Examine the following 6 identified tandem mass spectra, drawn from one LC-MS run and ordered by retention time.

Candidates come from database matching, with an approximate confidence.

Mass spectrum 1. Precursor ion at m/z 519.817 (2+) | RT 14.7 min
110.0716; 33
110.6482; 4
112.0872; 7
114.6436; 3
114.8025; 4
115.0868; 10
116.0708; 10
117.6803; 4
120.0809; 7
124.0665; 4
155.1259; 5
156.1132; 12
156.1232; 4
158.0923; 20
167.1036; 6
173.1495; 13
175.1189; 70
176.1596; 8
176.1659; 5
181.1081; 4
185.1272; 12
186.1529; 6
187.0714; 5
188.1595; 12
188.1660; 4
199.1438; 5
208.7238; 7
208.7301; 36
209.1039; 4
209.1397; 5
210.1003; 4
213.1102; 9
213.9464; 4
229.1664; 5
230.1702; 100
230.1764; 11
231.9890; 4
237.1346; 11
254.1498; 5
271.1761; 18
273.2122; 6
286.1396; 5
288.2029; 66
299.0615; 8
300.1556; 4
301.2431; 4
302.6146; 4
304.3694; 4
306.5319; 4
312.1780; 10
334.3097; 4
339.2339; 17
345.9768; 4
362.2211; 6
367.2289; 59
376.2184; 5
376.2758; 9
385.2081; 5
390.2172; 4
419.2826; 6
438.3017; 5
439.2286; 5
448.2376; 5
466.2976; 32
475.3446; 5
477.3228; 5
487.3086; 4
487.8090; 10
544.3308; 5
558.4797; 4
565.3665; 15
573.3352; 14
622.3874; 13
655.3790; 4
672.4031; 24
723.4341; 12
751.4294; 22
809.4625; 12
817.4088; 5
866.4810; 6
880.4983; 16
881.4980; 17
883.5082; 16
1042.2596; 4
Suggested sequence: (+229.16)-HVVGEIR, 99%
Protein match: Galactokinase (GALK1, P51570) | Position in protein: 280-286
Fragment matches: 175.1189 is y1 +R; 288.2029 is y2 +I; 573.3352 is y5 +VGE; 672.4031 is y6 +V; 367.2289 is b1 +(+229.16)-H; 466.2976 is b2 +V; 565.3665 is b3 +V; 622.3874 is b4 +G; 751.4294 is b5 +E; 376.2184 is b5 2+; 158.0923 is y1-NH3; 271.1761 is y2-NH3; 655.3790 is y6-NH3; 339.2339 is a1; 438.3017 is a2; 723.4341 is a5; 187.0714 is int GE; 199.1438 is int VV; 286.1396 is int VGE; 300.1556 is int GEI; 385.2081 is int VVGE; 110.0716 is imm. H; 112.0872 is imm. R-NH3; 230.1702 is whole tag

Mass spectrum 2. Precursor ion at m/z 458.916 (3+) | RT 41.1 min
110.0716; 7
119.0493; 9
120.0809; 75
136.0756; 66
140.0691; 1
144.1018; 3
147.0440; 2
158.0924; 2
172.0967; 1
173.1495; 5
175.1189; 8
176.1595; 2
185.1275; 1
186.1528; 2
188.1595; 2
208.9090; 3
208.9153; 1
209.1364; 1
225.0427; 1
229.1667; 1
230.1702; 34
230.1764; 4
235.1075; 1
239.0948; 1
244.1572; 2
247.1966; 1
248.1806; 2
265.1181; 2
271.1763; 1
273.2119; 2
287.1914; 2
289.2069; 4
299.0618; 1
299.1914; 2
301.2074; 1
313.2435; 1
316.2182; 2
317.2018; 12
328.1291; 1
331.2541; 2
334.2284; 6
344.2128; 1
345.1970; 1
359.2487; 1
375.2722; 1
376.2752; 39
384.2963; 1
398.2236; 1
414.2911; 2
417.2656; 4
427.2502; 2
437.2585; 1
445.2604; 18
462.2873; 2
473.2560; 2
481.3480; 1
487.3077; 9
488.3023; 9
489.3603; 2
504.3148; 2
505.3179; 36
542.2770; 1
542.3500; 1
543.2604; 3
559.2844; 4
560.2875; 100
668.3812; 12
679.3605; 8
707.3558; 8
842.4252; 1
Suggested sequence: (+229.16)-SQDFYEK(+229.16), 99%
Protein match: NADH dehydrogenase [ubiquinone] 1 alpha subcomplex assembly factor 2 (NDUFAF2, Q8N183) | Position in protein: 102-108
Fragment matches: 376.2752 is y1 +K(+229.16); 505.3179 is y2 +E; 668.3812 is y3 +Y; 317.2018 is b1 +(+229.16)-S; 445.2604 is b2 +Q; 560.2875 is b3 +D; 707.3558 is b4 +F; 359.2487 is y1-NH3; 487.3077 is y2-H2O; 244.1572 is y2-H2O 2+; 427.2502 is b2-H2O; 542.2770 is b3-H2O; 543.2604 is b3-NH3; 289.2069 is a1; 417.2656 is a2; 679.3605 is a4; 120.0809 is imm. F; 136.0756 is imm. Y; 230.1702 is whole tag

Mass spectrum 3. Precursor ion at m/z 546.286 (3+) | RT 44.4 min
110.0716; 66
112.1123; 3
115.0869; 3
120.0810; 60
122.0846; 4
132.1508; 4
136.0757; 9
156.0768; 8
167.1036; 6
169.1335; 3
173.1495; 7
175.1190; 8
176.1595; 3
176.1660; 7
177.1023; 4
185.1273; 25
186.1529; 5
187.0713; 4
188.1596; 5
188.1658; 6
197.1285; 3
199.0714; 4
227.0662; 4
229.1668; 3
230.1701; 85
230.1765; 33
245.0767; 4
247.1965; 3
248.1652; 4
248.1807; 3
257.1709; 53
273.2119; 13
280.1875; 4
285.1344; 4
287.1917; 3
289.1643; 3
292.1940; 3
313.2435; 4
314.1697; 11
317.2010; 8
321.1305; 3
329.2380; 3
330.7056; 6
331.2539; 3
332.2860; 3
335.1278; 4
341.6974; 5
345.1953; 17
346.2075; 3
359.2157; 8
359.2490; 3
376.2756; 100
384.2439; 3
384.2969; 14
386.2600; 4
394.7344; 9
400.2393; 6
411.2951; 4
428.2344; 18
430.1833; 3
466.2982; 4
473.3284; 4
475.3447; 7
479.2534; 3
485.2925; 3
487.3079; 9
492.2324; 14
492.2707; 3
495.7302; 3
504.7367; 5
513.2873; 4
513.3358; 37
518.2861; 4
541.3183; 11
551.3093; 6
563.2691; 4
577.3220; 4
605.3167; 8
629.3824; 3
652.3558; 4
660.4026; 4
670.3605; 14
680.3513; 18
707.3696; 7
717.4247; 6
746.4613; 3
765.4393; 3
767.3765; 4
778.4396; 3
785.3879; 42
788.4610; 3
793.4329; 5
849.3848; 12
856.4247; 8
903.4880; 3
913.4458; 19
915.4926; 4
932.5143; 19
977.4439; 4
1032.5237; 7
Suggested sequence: (+229.16)-DM(+15.99)IEDAGFHK(+229.16), 99%
Protein match: 2-methoxy-6-polyprenyl-1,4-benzoquinol methylase, mitochondrial (COQ5, Q5HYK3) | Position in protein: 299-308
Fragment matches: 376.2756 is y1 +K(+229.16); 513.3358 is y2 +H; 257.1709 is y2 2+; 660.4026 is y3 +F; 330.7056 is y3 2+; 717.4247 is y4 +G; 359.2157 is y4 2+; 788.4610 is y5 +A; 394.7344 is y5 2+; 903.4880 is y6 +D; 1032.5237 is y7 +E; 345.1953 is b1 +(+229.16)-D; 492.2324 is b2 +M(+15.99); 605.3167 is b3 +I; 849.3848 is b5 +ED; 977.4439 is b7 +AG; 359.2490 is y1-NH3; 428.2344 is b2-CH4SO; 541.3183 is b3-CH4SO; 670.3605 is b4-CH4SO; 785.3879 is b5-CH4SO; 856.4247 is b6-CH4SO; 913.4458 is b7-CH4SO; 317.2010 is a1; 577.3220 is a3; 187.0713 is int DA; 227.0662 is int ED-H2O; 245.0767 is int ED; 285.1344 is int FH; 110.0716 is imm. H; 120.0810 is imm. F; 230.1701 is whole tag

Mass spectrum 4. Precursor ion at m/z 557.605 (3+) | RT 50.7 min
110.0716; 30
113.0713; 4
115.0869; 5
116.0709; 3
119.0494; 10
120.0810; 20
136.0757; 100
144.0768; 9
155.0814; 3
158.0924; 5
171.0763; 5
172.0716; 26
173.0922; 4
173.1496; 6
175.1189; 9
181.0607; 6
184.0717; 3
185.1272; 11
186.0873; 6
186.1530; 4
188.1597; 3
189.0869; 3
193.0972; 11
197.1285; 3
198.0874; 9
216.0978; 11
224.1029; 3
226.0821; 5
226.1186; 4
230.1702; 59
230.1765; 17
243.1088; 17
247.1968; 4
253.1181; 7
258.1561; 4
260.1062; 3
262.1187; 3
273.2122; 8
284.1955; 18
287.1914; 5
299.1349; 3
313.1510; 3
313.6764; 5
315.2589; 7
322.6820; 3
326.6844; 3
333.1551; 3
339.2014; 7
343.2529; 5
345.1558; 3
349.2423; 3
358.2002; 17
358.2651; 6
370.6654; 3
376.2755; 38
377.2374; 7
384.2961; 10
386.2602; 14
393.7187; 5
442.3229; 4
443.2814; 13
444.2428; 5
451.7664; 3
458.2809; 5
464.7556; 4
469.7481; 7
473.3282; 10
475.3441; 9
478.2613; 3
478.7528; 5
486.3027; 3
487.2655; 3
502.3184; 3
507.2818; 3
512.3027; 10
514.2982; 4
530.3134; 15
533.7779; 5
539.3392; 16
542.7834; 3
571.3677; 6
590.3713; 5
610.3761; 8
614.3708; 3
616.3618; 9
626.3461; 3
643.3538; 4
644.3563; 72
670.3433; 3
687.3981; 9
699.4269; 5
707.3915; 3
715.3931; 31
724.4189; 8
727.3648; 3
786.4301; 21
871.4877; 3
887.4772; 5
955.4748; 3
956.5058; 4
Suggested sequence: (+229.16)-GVGSNAATSQMAGGYA, 99%
Protein match: Plasmolipin (PLLP, Q9Y342) | Position in protein: 167-182
Fragment matches: 253.1181 is y2 +YA; 287.1914 is b1 +(+229.16)-G; 386.2602 is b2 +V; 443.2814 is b3 +G; 530.3134 is b4 +S; 644.3563 is b5 +N; 715.3931 is b6 +A; 786.4301 is b7 +A; 887.4772 is b8 +T; 512.3027 is b4-H2O; 626.3461 is b5-H2O; 956.5058 is b9-H2O; 358.2651 is a2; 502.3184 is a4; 616.3618 is a5; 687.3981 is a6; 186.0873 is int AGG; 260.1062 is int MAG; 136.0757 is imm. Y; 230.1702 is whole tag

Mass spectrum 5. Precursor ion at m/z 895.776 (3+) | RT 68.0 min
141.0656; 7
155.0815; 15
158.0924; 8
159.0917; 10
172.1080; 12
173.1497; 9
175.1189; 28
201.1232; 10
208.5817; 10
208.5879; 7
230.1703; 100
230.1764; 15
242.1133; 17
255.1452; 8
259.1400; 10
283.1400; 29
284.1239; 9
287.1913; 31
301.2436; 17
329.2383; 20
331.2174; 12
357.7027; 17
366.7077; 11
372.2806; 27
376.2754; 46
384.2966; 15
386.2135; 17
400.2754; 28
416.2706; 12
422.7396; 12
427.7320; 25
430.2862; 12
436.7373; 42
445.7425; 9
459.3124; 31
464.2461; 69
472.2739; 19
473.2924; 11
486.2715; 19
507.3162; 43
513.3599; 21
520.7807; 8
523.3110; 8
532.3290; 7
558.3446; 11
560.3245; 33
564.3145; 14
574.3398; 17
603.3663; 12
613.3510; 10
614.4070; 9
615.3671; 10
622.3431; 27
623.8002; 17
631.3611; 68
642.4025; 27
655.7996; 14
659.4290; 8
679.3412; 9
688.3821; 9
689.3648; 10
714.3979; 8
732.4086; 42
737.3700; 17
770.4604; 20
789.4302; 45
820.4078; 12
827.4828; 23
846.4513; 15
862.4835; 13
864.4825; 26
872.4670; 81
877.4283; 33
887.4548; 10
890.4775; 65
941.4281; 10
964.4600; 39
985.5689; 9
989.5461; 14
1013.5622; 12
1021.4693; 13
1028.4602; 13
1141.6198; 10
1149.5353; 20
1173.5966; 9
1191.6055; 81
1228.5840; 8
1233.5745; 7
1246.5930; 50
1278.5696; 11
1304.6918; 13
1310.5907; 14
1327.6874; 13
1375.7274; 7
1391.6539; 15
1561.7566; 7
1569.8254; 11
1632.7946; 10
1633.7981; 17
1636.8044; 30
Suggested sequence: (+229.16)-VSGSATGTVSDLAPGQSGM(+15.99)DDMK(+229.16), 99%
Protein match: Pre-mRNA-splicing factor SYF1 (XAB2, Q9HCS7) | Position in protein: 748-770
Fragment matches: 376.2754 is y1 +K(+229.16); 507.3162 is y2 +M; 622.3431 is y3 +D; 737.3700 is y4 +D; 941.4281 is y6 +GM(+15.99); 1028.4602 is y7 +S; 1310.5907 is y10 +PGQ; 655.7996 is y10 2+; 329.2383 is b1 +(+229.16)-V; 416.2706 is b2 +S; 473.2924 is b3 +G; 560.3245 is b4 +S; 631.3611 is b5 +A; 732.4086 is b6 +T; 789.4302 is b7 +G; 890.4775 is b8 +T; 989.5461 is b9 +V; 1191.6055 is b11 +SD; 1304.6918 is b12 +L; 1375.7274 is b13 +A; 820.4078 is y5-CH4SO; 877.4283 is y6-CH4SO; 964.4600 is y7-CH4SO; 1149.5353 is y9-CH4SO; 1246.5930 is y10-CH4SO; 623.8002 is y10-CH4SO 2+; 613.3510 is b5-H2O; 714.3979 is b6-H2O; 872.4670 is b8-H2O; 1173.5966 is b11-H2O; 301.2436 is a1; 532.3290 is a4; 603.3663 is a5; 862.4835 is a8; 283.1400 is int PGQ; 230.1703 is whole tag
Likely also present: (+229.16)-TVQGPPTSDDIFER [z=2] - 175.1189 is y1; 430.2862 is b2; 558.3446 is b3; 564.3145 is y4; 615.3671 is b4; 679.3412 is y5; 1233.5745 is y11

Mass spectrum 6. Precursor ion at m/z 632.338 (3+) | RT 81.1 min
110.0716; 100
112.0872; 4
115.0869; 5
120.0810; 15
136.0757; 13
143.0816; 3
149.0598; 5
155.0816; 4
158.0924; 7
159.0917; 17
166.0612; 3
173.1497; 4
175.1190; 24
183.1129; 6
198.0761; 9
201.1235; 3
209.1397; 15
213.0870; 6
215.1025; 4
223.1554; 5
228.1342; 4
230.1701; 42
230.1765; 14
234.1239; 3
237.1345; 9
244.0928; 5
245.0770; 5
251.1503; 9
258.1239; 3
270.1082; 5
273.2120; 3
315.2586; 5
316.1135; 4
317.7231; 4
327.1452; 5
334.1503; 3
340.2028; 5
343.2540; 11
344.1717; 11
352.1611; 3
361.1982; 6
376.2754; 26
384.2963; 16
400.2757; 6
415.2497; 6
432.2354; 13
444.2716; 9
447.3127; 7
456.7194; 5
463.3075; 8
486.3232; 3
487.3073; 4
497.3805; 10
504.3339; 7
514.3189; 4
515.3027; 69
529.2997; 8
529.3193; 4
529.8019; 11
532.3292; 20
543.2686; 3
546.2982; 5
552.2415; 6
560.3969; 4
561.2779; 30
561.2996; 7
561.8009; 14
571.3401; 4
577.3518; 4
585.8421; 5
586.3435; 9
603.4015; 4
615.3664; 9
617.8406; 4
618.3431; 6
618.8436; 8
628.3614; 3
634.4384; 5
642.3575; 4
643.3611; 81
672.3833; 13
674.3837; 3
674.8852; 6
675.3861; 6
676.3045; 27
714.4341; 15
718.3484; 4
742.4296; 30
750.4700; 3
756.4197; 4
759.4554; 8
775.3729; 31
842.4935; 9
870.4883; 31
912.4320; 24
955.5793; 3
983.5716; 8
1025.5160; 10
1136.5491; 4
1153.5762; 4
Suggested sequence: (+229.16)-LGDQVQLHVDEAWR, 99%
Protein match: Alanine--tRNA ligase, mitochondrial (AARS2, Q5JTZ9) | Position in protein: 612-625
Fragment matches: 175.1190 is y1 +R; 361.1982 is y2 +W; 432.2354 is y3 +A; 561.2779 is y4 +E; 676.3045 is y5 +D; 775.3729 is y6 +V; 912.4320 is y7 +H; 456.7194 is y7 2+; 1025.5160 is y8 +L; 1153.5762 is y9 +Q; 343.2540 is b1 +(+229.16)-L; 400.2757 is b2 +G; 515.3027 is b3 +D; 643.3611 is b4 +Q; 742.4296 is b5 +V; 870.4883 is b6 +Q; 983.5716 is b7 +L; 158.0924 is y1-NH3; 344.1717 is y2-NH3; 543.2686 is y4-H2O; 1136.5491 is y9-NH3; 315.2586 is a1; 487.3073 is a3; 615.3664 is a4; 714.4341 is a5; 842.4935 is a6; 955.5793 is a7; 209.1397 is int HV-CO; 215.1025 is int VD; 223.1554 is int LH-CO; 228.1342 is int QV; 237.1345 is int HV; 244.0928 is int DQ; 245.0770 is int DE; 251.1503 is int LH; 258.1239 is int AW; 316.1135 is int DEA; 352.1611 is int HVD; 110.0716 is imm. H; 112.0872 is imm. R-NH3; 159.0917 is imm. W; 230.1701 is whole tag

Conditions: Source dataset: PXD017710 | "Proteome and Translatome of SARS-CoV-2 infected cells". Sample species: Homo sapiens. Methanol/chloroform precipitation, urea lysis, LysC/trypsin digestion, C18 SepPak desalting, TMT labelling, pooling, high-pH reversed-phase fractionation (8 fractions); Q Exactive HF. The sample: run type: fraction series; material: cells; fraction: 3. The proteins underwent trypsin digestion. These are HCD spectra acquired on Q Exactive HF.